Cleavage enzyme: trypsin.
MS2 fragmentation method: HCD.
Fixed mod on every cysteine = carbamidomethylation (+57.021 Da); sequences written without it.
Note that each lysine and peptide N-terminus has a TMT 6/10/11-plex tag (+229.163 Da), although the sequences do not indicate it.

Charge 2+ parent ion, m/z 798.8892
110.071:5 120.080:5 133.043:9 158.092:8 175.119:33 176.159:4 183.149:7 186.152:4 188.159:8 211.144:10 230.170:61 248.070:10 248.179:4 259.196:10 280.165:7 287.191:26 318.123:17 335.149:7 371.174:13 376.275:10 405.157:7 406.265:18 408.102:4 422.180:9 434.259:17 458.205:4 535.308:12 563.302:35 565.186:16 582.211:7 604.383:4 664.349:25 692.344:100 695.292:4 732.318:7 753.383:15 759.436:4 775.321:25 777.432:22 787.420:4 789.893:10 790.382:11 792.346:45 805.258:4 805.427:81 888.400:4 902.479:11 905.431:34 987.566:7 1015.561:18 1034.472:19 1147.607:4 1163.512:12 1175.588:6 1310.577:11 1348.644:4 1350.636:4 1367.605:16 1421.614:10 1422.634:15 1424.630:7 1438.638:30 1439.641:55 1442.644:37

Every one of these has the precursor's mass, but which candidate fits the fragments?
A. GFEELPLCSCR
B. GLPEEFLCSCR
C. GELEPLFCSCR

Best fit: A
b and y ions matched to peaks: 18 for A, 11 for B and 9 for C.

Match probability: 0.99
Ion assignments:
692.344	b4
805.427	b5
230.170	whole tag
792.346	y6
563.302	b3
905.431	y7
175.119	y1
287.191	b1
775.321	y6-NH3
664.349	a4
777.432	a5
1034.472	y8
406.265	a2
1015.561	b7
434.259	b2
318.123	y2-NH3
565.186	y4-NH3
371.174	internal PLC
1163.512	y9
535.308	a3
902.479	b6
1310.577	y10
211.144	internal LP
259.196	a1
248.070	internal CS
133.043	imm C(cam)
422.180	y3
158.092	y1-NH3
405.157	y3-NH3
183.149	internal LP-CO
987.566	a7
582.211	y4
335.149	y2
1175.588	b8
120.080	imm F
458.205	internal PLCS
888.400	y7-NH3
787.420	b5-H2O
408.102	internal CSC
695.292	y5